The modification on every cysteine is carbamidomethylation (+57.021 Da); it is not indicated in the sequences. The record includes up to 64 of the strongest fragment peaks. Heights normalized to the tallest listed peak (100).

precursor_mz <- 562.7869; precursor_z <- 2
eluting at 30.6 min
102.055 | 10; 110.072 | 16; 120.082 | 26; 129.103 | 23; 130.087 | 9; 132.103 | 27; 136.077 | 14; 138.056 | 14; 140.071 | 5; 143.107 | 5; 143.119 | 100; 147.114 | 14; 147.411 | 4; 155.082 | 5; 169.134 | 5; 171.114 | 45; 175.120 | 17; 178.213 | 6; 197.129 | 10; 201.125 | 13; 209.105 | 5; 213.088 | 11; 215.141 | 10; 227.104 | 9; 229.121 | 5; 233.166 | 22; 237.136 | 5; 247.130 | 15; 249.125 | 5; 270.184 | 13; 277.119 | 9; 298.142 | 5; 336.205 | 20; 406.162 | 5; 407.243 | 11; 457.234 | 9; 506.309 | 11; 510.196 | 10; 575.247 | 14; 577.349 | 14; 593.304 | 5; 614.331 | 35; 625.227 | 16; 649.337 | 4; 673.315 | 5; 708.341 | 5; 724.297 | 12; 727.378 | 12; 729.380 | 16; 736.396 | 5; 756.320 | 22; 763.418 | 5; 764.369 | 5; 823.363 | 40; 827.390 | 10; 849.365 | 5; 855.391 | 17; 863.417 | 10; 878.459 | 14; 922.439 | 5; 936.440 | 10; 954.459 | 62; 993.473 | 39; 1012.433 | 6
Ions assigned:
- y(1)+ +L, 132.103
- y(2)+ +D, 247.130
- y(7)+, 756.320
- y(8)+ +V, 855.391
- y(9)+ +V, 954.459
- b(2)+ +AV, 171.114
- b(3)+ +V, 270.184
- b(5)+ +VH, 506.309
- b(6)+ +A, 577.349
- b(8)+ +GE, 763.418
- b(10)+ +DD, 993.473
- y(2)-H2O+, 229.121
- y(9)-H2O+, 936.440
- a(2)+, 143.119
- int(HA), 209.105
- int(VH), 237.136
- int(VVH), 336.205
- int(VVHA), 407.243
- E immonium, 102.055
- H immonium, 110.072
Peptide candidates: {"AVVVHAGEDDL": "99%"}
Theoretical neutral mass: 1123.5510 Da; Error: +7.4 ppm; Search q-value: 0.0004; Observed mass: 1123.559 Da; Peptide ends: one end was not made by the enzyme; Order not shown by the fragments: A1-V2, G7-E8

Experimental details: Sample conditions: run type: standard; material: synthetic tryptic peptide pool. Acquisition details: instrument Orbitrap Fusion ETD, fragmentation HCD. No biological sample was used; the peptides were synthesised.